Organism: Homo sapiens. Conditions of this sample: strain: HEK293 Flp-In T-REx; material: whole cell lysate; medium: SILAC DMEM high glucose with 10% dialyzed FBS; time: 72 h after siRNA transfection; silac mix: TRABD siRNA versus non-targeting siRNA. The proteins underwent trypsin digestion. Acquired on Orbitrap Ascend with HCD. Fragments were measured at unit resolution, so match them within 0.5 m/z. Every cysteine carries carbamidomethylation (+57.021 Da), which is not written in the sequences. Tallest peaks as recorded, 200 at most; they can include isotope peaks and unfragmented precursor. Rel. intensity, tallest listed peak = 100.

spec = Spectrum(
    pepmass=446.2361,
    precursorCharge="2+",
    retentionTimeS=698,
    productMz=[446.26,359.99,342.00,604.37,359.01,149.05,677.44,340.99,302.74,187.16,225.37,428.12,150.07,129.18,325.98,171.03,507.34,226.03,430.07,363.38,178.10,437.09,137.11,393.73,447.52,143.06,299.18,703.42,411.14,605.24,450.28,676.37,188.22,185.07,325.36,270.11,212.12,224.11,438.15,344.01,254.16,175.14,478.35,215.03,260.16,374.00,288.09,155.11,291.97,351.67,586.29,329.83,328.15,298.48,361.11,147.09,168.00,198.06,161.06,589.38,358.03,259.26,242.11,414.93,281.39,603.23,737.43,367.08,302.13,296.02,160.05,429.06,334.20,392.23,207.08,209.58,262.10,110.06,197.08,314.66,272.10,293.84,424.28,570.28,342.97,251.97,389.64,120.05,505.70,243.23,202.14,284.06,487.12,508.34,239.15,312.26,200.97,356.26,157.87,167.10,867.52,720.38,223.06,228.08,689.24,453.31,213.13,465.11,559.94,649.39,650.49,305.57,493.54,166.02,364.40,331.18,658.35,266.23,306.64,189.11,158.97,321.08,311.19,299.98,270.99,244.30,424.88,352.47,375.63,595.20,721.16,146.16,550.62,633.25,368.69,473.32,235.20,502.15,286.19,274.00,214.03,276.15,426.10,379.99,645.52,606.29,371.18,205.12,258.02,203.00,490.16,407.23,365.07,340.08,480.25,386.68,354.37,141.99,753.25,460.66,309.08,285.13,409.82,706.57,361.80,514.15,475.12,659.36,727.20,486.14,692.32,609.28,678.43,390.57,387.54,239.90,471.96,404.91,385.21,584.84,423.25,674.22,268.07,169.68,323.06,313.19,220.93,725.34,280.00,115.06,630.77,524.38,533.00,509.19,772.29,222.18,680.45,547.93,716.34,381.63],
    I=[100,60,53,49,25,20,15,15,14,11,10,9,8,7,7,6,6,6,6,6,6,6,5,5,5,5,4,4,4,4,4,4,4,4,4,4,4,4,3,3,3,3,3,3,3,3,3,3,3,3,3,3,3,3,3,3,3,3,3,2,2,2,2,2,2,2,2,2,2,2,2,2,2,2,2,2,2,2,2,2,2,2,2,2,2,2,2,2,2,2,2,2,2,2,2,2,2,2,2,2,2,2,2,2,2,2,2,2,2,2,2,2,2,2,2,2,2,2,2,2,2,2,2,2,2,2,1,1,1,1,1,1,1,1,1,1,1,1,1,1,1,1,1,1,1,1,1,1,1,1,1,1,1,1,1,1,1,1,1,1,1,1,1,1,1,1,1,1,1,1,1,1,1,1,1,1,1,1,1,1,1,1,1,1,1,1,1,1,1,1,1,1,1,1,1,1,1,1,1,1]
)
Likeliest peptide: STVPGHAGR[Label:13C(6)15N(4)]
Estimated confidence: 0.99
Mods: a heavy SILAC label on R9
Elemental formula: C30[13C]6H60N10[15N]4O12
Calculated monoisotopic mass: 890.4598 Da
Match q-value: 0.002
Source protein: Purine nucleoside phosphorylase (PNP, P00491)
Position in protein: 59-67
Organism: Homo sapiens
Observed mass: 890.458 Da
Assignments: imm. H 110.06 | b2-H2O 171.03 | y1 185.07 | y4^2 226.03 | y2 242.11 | b3-H2O 270.11 | b3 288.09 | y6^2 302.74 | b7^2 325.98 | y8-H2O^2 393.73 | precursor-H2O^2 437.09 | y4 450.28 | y5 507.34 | y5 iso1 508.34 | y6 604.37 | y6 iso1 605.24 | y7 703.42